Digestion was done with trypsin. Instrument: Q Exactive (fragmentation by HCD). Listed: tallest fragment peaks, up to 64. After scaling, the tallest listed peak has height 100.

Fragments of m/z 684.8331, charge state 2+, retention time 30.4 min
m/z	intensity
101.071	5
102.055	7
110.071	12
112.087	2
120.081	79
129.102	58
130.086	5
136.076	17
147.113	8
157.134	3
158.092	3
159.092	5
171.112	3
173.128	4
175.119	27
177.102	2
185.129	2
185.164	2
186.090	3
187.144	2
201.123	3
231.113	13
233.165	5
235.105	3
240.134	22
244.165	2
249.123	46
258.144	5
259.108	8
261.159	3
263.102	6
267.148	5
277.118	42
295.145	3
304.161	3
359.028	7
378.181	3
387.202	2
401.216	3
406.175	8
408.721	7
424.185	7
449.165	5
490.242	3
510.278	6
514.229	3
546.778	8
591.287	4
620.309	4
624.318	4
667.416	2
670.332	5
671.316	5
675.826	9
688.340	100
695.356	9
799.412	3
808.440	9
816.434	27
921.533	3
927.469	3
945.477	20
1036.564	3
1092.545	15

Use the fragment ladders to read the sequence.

The precursor ion (m/z 684.8331, charge 2+) has a neutral mass of 1367.652 Da.

Reading from the C-terminal end, the y series starts at water plus a proton (19.018):
y1 175.119: +156.101 = R
y2 304.161: +129.042 = E
y3 490.242: +186.081 = W
y4 591.287: +101.045 = T
y5 688.340: +97.053 = P
y6 816.434: +128.094 = K
y7 945.477: +129.043 = E
y8 1092.545: +147.068 = F
Final y -> MH+: 276.11 = a gap, perhaps E + F

b ladder (N-terminus first), start = proton (1.007):
b2 277.118: +276.111 = a gap, perhaps E + F
b3 424.185: +147.067 = F

These steps get as far as [gap 276.111]FEKPTWER, leaving the gaps open.

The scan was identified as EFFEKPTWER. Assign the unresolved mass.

276.111 Da is EF, whose residues add up to 276.111.
Calculated mass 1367.651 Da; observed 1367.652 Da.

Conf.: 0.99
Peak labels:
688.340	y5
120.081	imm F
249.123	a2
277.118	b2
816.434	y6
175.119	y1
240.134	internal-EK-H2O
945.477	y7
1092.545	y8
675.826	precursor-H2O++
546.778	y8++
406.175	b3-H2O
259.108	b2-H2O
102.055	a1
408.721	y6++
424.185	b3
671.316	y5-NH3
670.332	y5-H2O
159.092	imm W
258.144	internal-EK
267.148	internal-FF-CO
591.287	y4
620.309	y9++
490.242	y3
295.145	internal-FF
799.412	y6-NH3
158.092	y1-NH3
927.469	y7-H2O
304.161	y2
514.229	internal-PTWE
112.087	imm R-NH3